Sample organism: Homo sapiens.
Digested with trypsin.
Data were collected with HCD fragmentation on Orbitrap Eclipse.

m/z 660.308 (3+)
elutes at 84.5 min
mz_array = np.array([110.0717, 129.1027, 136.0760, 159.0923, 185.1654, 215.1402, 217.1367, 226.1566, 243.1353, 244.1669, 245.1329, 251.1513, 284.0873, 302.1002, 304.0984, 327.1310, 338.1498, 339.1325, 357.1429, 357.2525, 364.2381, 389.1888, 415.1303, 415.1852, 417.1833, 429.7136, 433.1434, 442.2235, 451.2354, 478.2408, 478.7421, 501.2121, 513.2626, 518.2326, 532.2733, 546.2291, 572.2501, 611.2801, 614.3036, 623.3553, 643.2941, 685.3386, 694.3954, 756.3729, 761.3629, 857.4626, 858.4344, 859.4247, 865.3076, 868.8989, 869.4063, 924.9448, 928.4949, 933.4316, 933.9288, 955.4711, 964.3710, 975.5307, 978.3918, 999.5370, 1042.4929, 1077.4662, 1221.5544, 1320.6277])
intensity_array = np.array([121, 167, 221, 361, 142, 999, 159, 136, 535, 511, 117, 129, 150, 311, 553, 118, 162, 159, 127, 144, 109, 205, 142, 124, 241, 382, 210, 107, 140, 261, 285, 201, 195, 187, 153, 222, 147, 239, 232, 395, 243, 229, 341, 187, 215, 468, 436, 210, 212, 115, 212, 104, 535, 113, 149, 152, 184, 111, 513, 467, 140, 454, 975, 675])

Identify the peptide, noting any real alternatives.
IEGDMIVC(cys)AAYAHELPK
Reliability: fairly high

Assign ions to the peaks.
immonium H = 110.0717, y(1)-H2O = 129.1027, immonium Y = 136.0760, a(2) = 215.1402, y(2)-H2O = 226.1566, b(2) = 243.1353, y(2) = 244.1669, int. MI = 245.1329, int. EGD = 302.1002, int. GDM = 304.0984, int. AHE = 338.1498, y(3) = 357.2525, b(4) = 415.1852, int. GDMI = 417.1833, int. EGDM = 433.1434, int. AHEL = 451.2354, int. YAHE = 501.2121, a(5) = 518.2326, b(5) = 546.2291, y(10)²⁺ = 611.2801, y(5) = 623.3553, y(6) = 694.3954, y(7) = 857.4626, y(15)²⁺ = 868.8989, y(15)²⁺ iso1 = 869.4063, y(8) = 928.4949, y(16)²⁺ = 933.4316, y(16)²⁺ iso1 = 933.9288, y(9) = 999.5370, y(10) = 1221.5544, y(11) = 1320.6277

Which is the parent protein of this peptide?
Large ribosomal subunit protein uL18 (RPL5, P46777), residues 69 to 85.

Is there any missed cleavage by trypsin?
Zero missed sites.